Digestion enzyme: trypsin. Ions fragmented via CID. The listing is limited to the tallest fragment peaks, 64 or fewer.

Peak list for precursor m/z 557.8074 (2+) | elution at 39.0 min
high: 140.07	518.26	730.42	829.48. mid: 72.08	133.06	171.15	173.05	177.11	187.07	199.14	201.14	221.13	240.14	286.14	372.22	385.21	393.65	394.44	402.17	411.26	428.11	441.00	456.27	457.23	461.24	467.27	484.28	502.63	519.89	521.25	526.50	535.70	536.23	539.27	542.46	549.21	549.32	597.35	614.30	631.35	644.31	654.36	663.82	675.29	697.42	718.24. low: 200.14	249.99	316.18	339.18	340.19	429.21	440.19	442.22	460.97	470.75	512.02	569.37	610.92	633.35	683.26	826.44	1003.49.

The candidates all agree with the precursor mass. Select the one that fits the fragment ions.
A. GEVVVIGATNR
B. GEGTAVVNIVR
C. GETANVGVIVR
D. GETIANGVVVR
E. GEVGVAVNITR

Answer: A (GEVVVIGATNR). Compare the matched b and y ions: 11 for A, 1 for B, 1 for C, 1 for D and 4 for E.

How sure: fairly confident
Matched peaks: 72.08 [Imm-V], 187.07 [b(2)], 286.14 [b(3)], 316.18 [y(6) 2+], 385.21 [b(4)], 456.27 [y(9)-NH3 2+], 461.24 [y(4)], 484.28 [b(5)], 518.26 [y(5)], 569.37 [a(6)], 597.35 [b(6)], 631.35 [y(6)], 730.42 [y(7)], 829.48 [y(8)]